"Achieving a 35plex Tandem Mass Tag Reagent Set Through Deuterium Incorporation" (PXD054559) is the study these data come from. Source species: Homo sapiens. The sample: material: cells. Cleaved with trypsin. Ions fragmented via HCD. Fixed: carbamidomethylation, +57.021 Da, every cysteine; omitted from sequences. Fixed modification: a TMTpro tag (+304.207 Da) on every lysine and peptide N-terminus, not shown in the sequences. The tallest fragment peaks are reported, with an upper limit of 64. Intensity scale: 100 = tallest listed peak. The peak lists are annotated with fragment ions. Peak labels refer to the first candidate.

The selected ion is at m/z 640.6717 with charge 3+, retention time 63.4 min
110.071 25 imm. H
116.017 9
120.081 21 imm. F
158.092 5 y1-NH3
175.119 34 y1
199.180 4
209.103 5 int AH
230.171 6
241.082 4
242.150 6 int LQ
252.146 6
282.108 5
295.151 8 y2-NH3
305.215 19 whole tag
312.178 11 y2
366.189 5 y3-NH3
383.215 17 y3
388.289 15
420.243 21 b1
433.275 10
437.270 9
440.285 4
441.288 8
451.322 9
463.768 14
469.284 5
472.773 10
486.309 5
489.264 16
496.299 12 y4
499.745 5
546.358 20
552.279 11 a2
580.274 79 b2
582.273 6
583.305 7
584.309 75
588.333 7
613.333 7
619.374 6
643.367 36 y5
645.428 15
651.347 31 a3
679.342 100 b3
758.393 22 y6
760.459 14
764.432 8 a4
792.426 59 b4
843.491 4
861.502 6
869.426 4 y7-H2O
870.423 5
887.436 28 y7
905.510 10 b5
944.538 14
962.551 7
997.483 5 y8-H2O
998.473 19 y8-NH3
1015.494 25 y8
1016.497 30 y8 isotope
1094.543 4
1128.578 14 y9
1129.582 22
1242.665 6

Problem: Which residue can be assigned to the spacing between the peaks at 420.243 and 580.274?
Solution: The difference is 160.031, which corresponds to cysteine (C) with carbamidomethylation, residue mass 160.031.

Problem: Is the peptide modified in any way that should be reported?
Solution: None.

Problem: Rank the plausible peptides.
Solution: DCVLLQEDFLAHR (confidence 0.99)

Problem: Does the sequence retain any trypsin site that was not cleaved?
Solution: None.